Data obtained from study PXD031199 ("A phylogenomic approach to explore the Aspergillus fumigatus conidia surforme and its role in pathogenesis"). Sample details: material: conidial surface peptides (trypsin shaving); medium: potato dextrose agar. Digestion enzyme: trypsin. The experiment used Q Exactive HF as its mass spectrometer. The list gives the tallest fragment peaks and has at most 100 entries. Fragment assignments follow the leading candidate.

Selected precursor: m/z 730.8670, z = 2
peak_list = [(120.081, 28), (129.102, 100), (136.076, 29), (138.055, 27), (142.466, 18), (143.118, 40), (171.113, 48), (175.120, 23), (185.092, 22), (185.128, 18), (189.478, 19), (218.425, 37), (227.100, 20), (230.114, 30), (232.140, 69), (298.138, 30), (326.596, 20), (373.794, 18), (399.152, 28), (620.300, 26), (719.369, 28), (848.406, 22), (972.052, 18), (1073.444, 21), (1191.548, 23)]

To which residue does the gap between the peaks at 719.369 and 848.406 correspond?
A gap of 129.037 fits glutamate (E), residue mass 129.043.

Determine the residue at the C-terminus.
Arginine (R)

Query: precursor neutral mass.
1459.719 Da; that is (m/z − 1.00728) times 2.

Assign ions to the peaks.
143.118 a2; 171.113 b2; 175.120 y1; 232.140 y2; 620.300 y6; 719.369 y7; 848.406 y8

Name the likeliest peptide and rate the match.
AVVGANTEVTTADGR (secure, 99%)

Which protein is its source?
Cell division control protein 3 (ALT_3120, A0AAN4PFW4, Aspergillus lentulus), residues 354 to 368 (shared; other genes: 3).

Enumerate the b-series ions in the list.
b2.

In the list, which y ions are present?
y1, y2, y6, y7 and y8.